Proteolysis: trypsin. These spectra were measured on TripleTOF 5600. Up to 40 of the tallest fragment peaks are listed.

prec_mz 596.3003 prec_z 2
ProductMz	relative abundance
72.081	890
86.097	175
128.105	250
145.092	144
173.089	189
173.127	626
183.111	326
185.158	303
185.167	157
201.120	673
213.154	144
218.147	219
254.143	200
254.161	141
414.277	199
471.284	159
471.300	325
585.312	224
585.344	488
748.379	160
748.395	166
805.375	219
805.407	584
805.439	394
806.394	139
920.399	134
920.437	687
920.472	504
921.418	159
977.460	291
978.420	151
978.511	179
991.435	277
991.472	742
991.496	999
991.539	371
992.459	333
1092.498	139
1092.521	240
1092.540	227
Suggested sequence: VTADGYNGPVAK
Chance of being right: 0.99
PTMs: none | Error: -6.0 ppm | Share of listed intensity explained: 53% | Bond coverage: 9 of 11 | Neutral mass: 1190.586 Da | Order not fixed by the main ion series: P9-V10, A11-K12
Identified fragments:
- y10, 991.496
- immonium V, 72.081
- y9, 920.437
- b2, 201.120
- a2, 173.127
- y8, 805.407
- y6, 585.344
- b2-H2O, 183.111
- y5, 471.300
- y11, 1092.540
- y2, 218.147
- b3-H2O, 254.143
- y4, 414.277
- int(TA), 173.089
- y7, 748.395